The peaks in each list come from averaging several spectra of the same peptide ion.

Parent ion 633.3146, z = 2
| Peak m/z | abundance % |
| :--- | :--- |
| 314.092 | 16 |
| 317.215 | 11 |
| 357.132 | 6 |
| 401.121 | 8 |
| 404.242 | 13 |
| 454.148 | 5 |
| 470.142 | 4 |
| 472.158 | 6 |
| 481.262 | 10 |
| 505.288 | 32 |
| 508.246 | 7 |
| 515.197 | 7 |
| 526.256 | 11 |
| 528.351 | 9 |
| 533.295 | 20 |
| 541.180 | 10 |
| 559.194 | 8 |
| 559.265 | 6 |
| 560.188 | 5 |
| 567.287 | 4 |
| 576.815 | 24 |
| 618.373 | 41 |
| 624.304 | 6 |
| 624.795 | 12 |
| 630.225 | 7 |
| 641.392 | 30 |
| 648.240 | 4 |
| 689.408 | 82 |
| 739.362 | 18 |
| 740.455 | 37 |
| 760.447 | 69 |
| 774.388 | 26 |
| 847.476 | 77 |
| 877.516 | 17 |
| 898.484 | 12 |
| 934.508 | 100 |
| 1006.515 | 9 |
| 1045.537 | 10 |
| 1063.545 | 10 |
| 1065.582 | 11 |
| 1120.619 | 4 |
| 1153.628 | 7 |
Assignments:
314.09	b3-H2O
317.22	y3
401.12	b4-H2O
404.24	y4
505.29	y5
559.19	b6-H2O
560.19	b6-H2O isotope
567.29	y12-NH3++
618.37	y6
624.30	p-H2O++
624.80	p-NH3++
630.23	b7-H2O
648.24	b7
689.41	y7
760.45	y8
847.48	y9
934.51	y10
1045.54	y11-H2O
1063.55	y11
Proposed sequence: DSESSAALTSGLK, firm, 99%
Modifications: none; Molecular formula: C51H88N14O23; Calculated monoisotopic mass: 1264.6147 Da; Explained intensity: 63%; Residues the ladder does not order: D1-S2, G11-K13

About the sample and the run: Sample from Zea mays. Precursor fragmentation: CID.